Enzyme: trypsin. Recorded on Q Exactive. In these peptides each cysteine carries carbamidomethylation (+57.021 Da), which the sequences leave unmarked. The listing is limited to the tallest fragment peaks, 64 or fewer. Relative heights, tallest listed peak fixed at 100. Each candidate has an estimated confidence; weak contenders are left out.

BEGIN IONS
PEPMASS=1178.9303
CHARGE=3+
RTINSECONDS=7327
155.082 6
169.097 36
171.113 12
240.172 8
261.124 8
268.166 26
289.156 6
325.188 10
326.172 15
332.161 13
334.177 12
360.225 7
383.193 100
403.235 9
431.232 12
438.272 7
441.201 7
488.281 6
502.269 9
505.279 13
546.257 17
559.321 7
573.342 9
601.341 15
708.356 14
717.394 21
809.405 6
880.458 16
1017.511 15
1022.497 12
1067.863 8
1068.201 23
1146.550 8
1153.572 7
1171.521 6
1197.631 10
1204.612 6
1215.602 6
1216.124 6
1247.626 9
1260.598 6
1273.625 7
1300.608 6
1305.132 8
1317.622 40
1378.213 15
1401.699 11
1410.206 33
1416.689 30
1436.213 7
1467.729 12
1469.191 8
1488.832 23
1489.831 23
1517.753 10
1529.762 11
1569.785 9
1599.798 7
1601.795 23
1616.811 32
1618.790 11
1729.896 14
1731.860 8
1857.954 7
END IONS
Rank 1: none found